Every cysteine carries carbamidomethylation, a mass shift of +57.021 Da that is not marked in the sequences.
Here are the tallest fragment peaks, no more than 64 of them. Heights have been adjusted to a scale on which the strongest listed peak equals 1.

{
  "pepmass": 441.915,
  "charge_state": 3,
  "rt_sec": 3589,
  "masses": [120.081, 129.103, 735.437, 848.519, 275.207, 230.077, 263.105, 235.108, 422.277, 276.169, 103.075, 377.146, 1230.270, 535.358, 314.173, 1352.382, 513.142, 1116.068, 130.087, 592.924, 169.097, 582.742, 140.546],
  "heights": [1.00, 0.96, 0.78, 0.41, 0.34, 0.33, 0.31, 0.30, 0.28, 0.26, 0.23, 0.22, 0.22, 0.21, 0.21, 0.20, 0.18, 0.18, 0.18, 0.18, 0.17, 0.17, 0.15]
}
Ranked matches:
- VNDFLAEIFKK | high
Calculated mass: 1322.7234 Da
Share of listed intensity explained: 66%
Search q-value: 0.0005
Protein match: Cytoskeleton-associated protein 5 (CKAP5, Q14008)
Location: 1829-1839
Taxon: Homo sapiens
Order not shown by the fragments: V1-F4, A6-E7
Peak identities:
- imm. F, 120.081
- y1-18, 129.103
- y6, 735.437
- y7, 848.519
- y2, 275.207
- ND internal, 230.077
- y3, 422.277
- FK internal, 276.169
- NDF internal, 377.146
- y4, 535.358
- y1-17, 130.087

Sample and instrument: The sample comes from Homo sapiens. Sample conditions: run type: fraction series; material: kidney cortex biopsy, pooled; fraction: gel slice 05. Digestion of the proteins employed trypsin. Which instrument? Q Exactive HF.